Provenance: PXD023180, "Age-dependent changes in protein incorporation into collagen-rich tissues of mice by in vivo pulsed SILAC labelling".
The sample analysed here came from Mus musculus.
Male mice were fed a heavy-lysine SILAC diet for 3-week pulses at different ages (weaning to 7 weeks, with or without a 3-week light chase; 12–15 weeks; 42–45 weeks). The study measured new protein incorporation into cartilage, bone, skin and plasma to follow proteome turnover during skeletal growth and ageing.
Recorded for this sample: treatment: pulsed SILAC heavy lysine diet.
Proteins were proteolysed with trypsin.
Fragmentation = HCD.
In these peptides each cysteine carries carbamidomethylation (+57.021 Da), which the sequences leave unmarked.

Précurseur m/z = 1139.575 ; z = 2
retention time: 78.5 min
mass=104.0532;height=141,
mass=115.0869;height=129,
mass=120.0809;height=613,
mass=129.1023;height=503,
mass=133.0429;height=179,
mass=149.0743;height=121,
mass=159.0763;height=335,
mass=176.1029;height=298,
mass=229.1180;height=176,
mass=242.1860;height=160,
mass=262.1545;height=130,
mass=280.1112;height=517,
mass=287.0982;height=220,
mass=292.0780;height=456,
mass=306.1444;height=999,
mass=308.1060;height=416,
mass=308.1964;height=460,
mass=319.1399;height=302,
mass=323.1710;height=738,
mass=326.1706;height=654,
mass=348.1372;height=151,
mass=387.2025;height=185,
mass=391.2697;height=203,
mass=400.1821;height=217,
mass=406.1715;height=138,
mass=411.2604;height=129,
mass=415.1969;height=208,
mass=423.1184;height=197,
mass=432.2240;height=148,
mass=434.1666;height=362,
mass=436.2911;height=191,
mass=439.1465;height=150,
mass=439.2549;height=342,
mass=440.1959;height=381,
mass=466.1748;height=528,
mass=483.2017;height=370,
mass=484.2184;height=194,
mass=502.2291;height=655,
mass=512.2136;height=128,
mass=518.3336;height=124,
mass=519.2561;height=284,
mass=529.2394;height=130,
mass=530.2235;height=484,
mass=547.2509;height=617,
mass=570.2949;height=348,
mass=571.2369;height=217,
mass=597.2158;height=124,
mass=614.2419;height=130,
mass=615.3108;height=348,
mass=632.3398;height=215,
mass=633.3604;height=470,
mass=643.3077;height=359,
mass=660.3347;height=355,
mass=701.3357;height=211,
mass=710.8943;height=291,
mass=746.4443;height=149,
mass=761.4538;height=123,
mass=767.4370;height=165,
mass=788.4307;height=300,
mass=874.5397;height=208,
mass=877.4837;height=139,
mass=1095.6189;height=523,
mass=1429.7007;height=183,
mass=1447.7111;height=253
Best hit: LDGNFLKPPIPLDLMMCFR[Deamidated] (very likely, 90%)
PTMs: citrullination on R19
Protein match: Prolargin (Prelp, Q9JK53)
Protein positions: 353-371
Measured neutral mass: 2277.135 Da
Order not shown by the fragments: L1-D2, G3-N4, P8-I10, P11-D13
What each peak is: 176.10 (y1 +R[Deamidated]); 323.17 (y2 +F); 483.20 (y3 +C); 614.24 (y4 +M); 229.12 (b2 +LD); 400.18 (b4 +GN); 547.25 (b5 +F); 660.33 (b6 +L); 788.43 (b7 +K); 1095.62 (b10 +PPI); 710.89 (b13(2+) +PLD); 767.44 (b14(2+) +L); 159.08 (y1-17); 306.14 (y2-17); 466.17 (y3-17); 597.22 (y4-17); 529.24 (b5-18); 530.22 (b5-17); 643.31 (b6-17); 519.26 (a5); 632.34 (a6); 242.19 (internal-LK); 280.11 (internal-CF-28); 287.10 (internal-DGN); 292.08 (internal-MC); 308.11 (internal-CF); 308.20 (internal-PPI); 319.14 (internal-GNF); 326.17 (internal-PLD); 423.12 (internal-MMC); 432.22 (internal-GNFL); 434.17 (internal-DGNF); 436.29 (internal-LKPP); 439.15 (internal-MCF); 439.25 (internal-IPLD); 518.33 (internal-PPIPL); 570.29 (internal-PLDLM); 633.36 (internal-PPIPLD); 701.34 (internal-PLDLMM); 104.05 (imm(M)); 120.08 (imm(F)); 133.04 (imm(C(cam)))